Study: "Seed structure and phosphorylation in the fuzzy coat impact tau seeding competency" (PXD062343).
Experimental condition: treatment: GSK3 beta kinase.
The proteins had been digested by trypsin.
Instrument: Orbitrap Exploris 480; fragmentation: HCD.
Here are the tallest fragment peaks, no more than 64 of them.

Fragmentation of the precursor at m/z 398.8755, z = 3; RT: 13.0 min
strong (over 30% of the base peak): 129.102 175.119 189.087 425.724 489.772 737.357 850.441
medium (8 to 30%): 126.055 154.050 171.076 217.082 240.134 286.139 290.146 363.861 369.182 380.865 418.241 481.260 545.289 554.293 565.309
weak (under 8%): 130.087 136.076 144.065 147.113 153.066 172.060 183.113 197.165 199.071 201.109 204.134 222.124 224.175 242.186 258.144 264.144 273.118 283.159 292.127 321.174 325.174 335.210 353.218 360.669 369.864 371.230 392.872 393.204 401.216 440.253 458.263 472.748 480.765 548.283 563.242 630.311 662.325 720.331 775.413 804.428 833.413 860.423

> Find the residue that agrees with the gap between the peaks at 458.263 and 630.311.
It works out to 172.048, which fits aspartate (D) with carbamidomethylation (residue mass 172.048).

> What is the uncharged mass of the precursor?
That works out to 1193.605 Da: (m/z − 1.00728) × 3.

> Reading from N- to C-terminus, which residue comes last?
R, arginine.

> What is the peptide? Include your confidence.
SEKLD(cam)FKDR
Reliability: 0.90
Runners-up: none in contention

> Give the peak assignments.
y1 at 175.119; a2 at 189.087; b2-H2O at 199.071; y3-NH3++ at 201.109; b2 at 217.082; internal-EK-H2O at 240.134; internal-KL at 242.186; internal-EK at 258.144; y2-NH3 at 273.118; y4++ at 283.159; internal-LD(cam) at 286.139; y2 at 290.146; internal-EKL-H2O at 353.218; y5-NH3++ at 360.669; y5++ at 369.182; y8+++ at 369.864; internal-EKL at 371.230; p-H2O+++ at 392.872; p-NH3+++ at 393.204; y3-NH3 at 401.216; y3 at 418.241; y6++ at 425.724; b4-H2O at 440.253; b4 at 458.263; y7-H2O++ at 480.765; y7-NH3++ at 481.260; y7++ at 489.772; y8-H2O++ at 545.289; y4-NH3 at 548.283; y8++ at 554.293; internal-D(cam)FKD at 563.242; y4 at 565.309; b5 at 630.311; y5-NH3 at 720.331; y5 at 737.357; y6-NH3 at 833.413; y6 at 850.441